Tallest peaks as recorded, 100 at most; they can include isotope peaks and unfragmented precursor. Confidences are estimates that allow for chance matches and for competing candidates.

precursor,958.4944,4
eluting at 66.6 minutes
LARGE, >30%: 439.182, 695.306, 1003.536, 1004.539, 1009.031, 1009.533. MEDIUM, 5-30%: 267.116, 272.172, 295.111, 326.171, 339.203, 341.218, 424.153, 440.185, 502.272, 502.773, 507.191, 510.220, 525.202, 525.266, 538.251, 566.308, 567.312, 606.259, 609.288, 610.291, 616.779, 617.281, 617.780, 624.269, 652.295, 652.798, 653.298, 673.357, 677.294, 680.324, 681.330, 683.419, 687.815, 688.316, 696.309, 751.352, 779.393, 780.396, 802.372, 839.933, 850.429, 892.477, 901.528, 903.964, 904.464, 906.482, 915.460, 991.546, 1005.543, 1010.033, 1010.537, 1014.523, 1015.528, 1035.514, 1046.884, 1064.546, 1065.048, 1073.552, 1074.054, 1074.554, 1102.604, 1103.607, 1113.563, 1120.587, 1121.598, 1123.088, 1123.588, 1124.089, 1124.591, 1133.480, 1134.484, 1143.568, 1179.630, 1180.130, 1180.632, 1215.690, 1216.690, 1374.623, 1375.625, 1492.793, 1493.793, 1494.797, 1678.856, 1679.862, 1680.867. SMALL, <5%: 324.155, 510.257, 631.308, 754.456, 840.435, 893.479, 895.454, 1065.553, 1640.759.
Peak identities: a2 267.12, y2 272.17, b2 295.11, int(PPE) 324.16, int(VEP) 326.17, int(PIQ) 339.20, int(VAAV) 341.22, b3 424.15, int(PPED) 439.18, int(PPED) 13C 440.19, y8(2+) 502.27, y8(2+) 13C 502.77, b4-H2O 507.19, b4 525.20, int(PIQGE) 525.27, int(PPEDV) 538.25, y4 566.31, y4 13C 567.31, b5-H2O 606.26, int(PPEDVA) 609.29, int(PPEDVA) 13C 610.29, b5 624.27, b6-CH4SO 631.31, b6-H2O 677.29, b6 695.31, b6 13C 696.31, y15(2+) 839.93, y15(2+) 13C 840.44, y16-NH3(2+) 895.45, y16(2+) 903.96, y16(2+) 13C 904.46, y7 906.48, y8 1003.54, y8 13C 1004.54, y8 13C2 1005.54, y18(2+) 1009.03, y18(2+) 13C 1009.53, y18(2+) 13C2 1010.03, y18(2+) 13C3 1010.54, y19-H2O(2+) 1064.55, y19-H2O(2+) 13C 1065.05, y19-H2O(2+) 13C2 1065.55, y19(2+) 1073.55, y19(2+) 13C 1074.05, y19(2+) 13C2 1074.55, y9 1102.60, y9 13C 1103.61, y20(2+) 1123.09, y20(2+) 13C 1123.59, y20(2+) 13C2 1124.09, y20(2+) 13C3 1124.59, b10 1133.48, b10 13C 1134.48, y21(2+) 1179.63, y21(2+) 13C 1180.13, y21(2+) 13C2 1180.63, y10 1215.69, y10 13C 1216.69, b13 1374.62, b13 13C 1375.63, y13 1492.79, y13 13C 1493.79, y13 13C2 1494.80, y15 1678.86, y15 13C 1679.86, y15 13C2 1680.87
Match: M(+15.99)FETVAPPEDVAAVLVEPIQGEGGYIVPPKDFFPR [secure, 99%]
Mods: oxidation on M1
Precursor mass error: +5.4 ppm
Explained intensity: 77%
Bonds covered: 20 of 34
Source protein: 4-aminobutyrate aminotransferase (COPRO5265_1072, B5Y9D6)
Species: Coprothermobacter proteolyticus
Observed mass: 3829.948 Da
Residues the ladder does not order: M1-F2, P7-D10, V11-A13, P18-I19, G21-E22, G23-Y25, P29-D31, P34-R35

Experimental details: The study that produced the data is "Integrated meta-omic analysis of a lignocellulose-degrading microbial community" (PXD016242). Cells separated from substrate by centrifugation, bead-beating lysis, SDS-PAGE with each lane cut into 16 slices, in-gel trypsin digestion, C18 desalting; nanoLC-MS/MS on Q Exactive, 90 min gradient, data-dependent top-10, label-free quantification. Protein digestion was performed with trypsin. Which instrument and fragmentation? Q Exactive and HCD.